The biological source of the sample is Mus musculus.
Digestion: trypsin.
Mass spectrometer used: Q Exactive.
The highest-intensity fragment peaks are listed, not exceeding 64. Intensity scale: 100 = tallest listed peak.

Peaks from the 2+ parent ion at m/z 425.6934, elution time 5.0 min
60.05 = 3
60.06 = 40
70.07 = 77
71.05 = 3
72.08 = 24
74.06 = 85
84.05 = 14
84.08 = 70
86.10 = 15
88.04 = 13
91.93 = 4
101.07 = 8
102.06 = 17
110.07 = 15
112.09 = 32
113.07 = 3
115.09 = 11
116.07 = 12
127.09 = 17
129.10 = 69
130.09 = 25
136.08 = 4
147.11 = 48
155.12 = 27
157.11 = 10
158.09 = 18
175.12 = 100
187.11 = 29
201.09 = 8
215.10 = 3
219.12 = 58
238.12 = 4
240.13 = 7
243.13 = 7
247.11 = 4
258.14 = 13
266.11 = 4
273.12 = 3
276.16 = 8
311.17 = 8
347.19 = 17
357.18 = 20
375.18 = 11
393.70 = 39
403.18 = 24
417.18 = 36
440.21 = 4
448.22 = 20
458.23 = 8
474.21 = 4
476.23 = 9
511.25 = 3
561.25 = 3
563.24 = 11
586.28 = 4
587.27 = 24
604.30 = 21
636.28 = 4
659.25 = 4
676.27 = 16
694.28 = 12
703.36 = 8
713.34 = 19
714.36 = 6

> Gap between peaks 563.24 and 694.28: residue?
With a residue mass of 131.04, methionine (M) matches the gap of 131.04.

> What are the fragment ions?
y1 (175.12), y4 (448.22), y5 (563.24), y6 (694.28), b3 (403.18), b4 (474.21), b5 (561.25), b6 (676.27), y1-H2O (157.11), y1-NH3 (158.09), y2-NH3 (273.12), b6-NH3 (659.25), a3 (375.18), precursor-NH3 2+ (417.18), immonium S (60.05), immonium D (88.04), immonium R-NH3 (112.09)

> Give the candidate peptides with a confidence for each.
1. RMDASDR, probability 90%